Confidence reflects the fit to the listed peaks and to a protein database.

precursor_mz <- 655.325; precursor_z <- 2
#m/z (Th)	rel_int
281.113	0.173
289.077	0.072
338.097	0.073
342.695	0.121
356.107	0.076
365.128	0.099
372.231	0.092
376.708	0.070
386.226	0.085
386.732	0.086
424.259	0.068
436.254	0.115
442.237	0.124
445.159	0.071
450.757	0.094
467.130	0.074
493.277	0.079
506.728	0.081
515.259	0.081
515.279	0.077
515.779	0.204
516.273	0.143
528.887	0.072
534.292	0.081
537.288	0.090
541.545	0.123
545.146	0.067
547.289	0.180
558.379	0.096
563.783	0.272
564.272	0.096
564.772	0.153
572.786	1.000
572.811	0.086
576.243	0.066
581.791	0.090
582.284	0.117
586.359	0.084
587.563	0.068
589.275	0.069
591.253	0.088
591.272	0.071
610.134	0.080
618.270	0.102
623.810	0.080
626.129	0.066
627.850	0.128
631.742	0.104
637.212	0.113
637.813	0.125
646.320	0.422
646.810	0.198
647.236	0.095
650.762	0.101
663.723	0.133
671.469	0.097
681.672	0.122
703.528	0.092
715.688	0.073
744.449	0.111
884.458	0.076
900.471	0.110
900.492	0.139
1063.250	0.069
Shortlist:
1. KSRTLNAEEDF (confident)
Modifications: none
Bonds covered: 7 of 10
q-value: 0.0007
From protein: Threonine--tRNA ligase 2, cytoplasmic (Tars3, Q8BLY2)
Location: 780-790
Precursor neutral mass: 1308.635 Da
Peak identities: 572.786 (b10^2); 646.320 (precursor-H2O^2); 563.783 (b10-H2O^2); 646.810 (precursor-NH3^2); 281.113 (y2); 900.492 (b8); 442.237 (b8-NH3^2); 564.272 (b10-NH3^2); 450.757 (b8^2); 372.231 (b3); 386.226 (b7^2); 586.359 (b5); 515.279 (b9^2); 591.272 (y10^2); 445.159 (internal AEED)

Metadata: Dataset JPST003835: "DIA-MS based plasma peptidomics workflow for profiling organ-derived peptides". Species sampled: Mus musculus. Sample conditions: material: liver; extract: endogenous peptide extract. Protease: none. Measurements were performed with timsTOF HT as the instrument.